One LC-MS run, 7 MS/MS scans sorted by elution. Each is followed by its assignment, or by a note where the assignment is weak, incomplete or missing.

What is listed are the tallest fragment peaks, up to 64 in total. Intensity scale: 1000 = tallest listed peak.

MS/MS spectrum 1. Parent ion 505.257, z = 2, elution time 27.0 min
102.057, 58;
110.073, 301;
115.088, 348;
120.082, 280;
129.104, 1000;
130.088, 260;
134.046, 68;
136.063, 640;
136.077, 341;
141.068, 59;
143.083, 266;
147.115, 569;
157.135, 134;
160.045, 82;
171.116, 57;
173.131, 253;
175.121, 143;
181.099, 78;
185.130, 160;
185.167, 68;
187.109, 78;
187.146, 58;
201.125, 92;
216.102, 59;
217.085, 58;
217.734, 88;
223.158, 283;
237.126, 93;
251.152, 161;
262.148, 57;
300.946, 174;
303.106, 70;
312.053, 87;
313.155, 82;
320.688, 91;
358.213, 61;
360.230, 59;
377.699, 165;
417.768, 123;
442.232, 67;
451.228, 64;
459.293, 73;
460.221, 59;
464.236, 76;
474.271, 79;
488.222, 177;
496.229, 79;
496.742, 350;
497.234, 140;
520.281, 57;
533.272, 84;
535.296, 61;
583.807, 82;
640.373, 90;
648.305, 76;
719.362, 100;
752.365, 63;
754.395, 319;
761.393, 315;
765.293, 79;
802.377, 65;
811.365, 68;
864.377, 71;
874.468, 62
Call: no confident match

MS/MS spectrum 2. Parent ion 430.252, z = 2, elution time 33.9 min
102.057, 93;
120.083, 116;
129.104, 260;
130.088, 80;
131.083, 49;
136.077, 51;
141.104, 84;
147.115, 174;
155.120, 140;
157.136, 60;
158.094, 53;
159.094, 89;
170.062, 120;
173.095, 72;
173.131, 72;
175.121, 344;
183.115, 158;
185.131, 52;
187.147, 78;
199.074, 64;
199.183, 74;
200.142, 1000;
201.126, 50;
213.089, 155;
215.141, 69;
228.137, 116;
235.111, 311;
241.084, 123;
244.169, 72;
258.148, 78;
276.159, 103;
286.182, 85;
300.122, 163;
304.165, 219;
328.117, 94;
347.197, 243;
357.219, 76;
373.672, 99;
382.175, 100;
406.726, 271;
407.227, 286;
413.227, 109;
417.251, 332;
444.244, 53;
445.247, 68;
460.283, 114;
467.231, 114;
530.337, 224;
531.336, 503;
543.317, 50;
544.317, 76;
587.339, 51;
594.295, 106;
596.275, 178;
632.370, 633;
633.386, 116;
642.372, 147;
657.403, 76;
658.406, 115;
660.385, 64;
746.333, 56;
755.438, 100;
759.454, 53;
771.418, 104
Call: NITAIAEK (strong, 90%)
Monoisotopic mass: 858.4811 Da; Order taken from the database: N1-I2, T3-A4
Peak annotations: Imm-E = 102.057, y1-H2O = 129.104, y1-NH3 = 130.088, y1 = 147.115, a2 = 200.142, b2 = 228.137, y2-H2O = 258.148, y2 = 276.159, int ITA = 286.182, y3 = 347.197, int TAIA = 357.219, y4 = 460.283, y6 = 632.370

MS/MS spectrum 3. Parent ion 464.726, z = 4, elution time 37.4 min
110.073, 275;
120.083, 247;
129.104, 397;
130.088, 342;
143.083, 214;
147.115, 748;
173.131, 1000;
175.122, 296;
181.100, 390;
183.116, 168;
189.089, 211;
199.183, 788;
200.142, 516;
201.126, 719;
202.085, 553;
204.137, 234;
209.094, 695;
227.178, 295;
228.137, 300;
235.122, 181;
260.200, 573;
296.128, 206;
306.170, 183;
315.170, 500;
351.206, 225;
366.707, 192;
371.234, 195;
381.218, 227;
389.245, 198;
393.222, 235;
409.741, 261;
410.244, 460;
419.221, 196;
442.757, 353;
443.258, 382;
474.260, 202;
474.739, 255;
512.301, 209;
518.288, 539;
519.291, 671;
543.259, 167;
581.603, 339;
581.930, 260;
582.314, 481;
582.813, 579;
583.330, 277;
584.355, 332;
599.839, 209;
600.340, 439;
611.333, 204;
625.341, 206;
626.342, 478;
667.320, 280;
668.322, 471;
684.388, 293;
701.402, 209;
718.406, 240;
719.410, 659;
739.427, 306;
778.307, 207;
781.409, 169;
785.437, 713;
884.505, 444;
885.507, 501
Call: LDERDFDQPEHAVER (weak, 60%)
Peak annotations: Imm-H = 110.073, Imm-F = 120.083, y1 = 175.122, a2 = 201.126, y5++ = 306.170, y7++ = 419.221, y8-NH3++ = 474.739, y13+++ = 543.259, y14+++ = 581.603, y5 = 611.333

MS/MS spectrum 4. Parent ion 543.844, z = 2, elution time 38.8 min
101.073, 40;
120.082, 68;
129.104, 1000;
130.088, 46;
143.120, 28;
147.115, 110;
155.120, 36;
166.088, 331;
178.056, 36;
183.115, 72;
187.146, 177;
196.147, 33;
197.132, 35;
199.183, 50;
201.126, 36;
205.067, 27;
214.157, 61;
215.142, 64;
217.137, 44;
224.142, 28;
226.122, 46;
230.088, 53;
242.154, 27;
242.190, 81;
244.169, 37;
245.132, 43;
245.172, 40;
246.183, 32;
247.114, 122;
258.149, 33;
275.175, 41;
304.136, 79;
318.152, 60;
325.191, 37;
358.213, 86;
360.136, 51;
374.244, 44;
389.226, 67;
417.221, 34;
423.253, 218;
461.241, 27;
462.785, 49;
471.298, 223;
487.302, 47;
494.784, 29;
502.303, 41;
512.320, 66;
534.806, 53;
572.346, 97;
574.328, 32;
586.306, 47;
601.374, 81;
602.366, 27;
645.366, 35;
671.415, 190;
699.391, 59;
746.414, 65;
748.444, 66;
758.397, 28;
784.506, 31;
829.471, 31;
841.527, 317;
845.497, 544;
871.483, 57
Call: KIPMQTKIK (moderate, 65%)
Peak annotations: Imm-Q = 101.073, y1-H2O = 129.104, y1-NH3 = 130.088, y1 = 147.115, b2 = 242.190, y4++ = 245.172, int QTK = 358.213, y7++ = 423.253, int PMQTK = 586.306, b6 = 699.391, y6 = 748.444, y7 = 845.497
Probable second peptide in the scan: VM[Oxidation]GIVTPQVK [z=2] - y2 = 246.183, b2 = 247.114, b3 = 304.136, y3 = 374.244, b4 = 417.221, y4 = 471.298, y5 = 572.346, y6 = 671.415

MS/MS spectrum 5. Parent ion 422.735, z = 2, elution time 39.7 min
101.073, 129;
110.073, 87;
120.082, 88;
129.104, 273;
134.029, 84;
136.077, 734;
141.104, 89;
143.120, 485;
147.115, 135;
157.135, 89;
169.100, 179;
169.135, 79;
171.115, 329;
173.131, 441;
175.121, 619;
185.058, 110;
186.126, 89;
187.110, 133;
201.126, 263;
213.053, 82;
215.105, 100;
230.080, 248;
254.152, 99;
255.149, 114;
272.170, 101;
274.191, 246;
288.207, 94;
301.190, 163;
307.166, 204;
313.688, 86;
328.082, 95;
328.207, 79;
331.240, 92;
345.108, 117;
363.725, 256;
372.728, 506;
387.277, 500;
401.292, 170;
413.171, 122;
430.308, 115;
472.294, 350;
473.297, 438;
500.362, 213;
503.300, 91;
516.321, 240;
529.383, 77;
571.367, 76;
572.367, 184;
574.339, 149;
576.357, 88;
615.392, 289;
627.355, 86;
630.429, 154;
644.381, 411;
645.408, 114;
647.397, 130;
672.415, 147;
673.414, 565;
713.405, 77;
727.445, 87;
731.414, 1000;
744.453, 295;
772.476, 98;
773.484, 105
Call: DNDLLVR (moderate, 80%)
Peak annotations: y1 = 175.121, b2-NH3 = 213.053, b2 = 230.080, y2 = 274.191, b3-NH3 = 328.082, b3 = 345.108, y3 = 387.277, y4 = 500.362, y5 = 615.392

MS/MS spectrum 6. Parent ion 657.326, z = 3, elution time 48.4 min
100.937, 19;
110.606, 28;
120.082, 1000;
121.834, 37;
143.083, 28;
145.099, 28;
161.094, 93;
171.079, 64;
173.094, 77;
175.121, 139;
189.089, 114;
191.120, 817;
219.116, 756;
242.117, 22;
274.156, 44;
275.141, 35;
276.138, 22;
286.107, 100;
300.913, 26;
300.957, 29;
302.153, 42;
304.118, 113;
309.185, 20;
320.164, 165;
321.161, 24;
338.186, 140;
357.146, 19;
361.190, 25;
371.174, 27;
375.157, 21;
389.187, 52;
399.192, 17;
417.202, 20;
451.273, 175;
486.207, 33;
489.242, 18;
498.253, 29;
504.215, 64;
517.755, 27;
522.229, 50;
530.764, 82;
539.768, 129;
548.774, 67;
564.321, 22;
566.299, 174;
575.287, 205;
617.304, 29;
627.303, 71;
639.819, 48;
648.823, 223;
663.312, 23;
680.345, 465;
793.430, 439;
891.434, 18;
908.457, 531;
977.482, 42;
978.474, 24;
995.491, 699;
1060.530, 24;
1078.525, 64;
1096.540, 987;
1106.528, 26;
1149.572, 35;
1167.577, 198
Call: no confident match

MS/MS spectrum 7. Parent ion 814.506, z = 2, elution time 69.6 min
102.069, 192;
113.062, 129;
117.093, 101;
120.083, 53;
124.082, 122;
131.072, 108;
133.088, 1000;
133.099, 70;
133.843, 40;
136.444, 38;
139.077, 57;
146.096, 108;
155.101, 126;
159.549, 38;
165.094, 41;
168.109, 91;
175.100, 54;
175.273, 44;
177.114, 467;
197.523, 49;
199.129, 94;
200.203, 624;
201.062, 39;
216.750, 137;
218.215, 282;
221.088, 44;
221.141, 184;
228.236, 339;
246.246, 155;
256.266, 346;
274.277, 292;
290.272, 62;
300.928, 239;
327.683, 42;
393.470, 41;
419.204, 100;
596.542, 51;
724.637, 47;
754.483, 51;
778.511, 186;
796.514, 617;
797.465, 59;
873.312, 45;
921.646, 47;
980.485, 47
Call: none found

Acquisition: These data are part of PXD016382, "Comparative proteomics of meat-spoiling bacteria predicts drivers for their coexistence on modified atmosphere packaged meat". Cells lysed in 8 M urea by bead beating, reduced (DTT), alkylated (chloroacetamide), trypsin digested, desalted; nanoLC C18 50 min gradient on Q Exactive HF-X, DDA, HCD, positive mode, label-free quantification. Sample conditions: material: bacterial cells; medium: meat simulation medium; time: exponential growth phase. Protein cleavage by trypsin. The peptide ions were fragmented by HCD; the mass spectrometer was Q Exactive HF-X.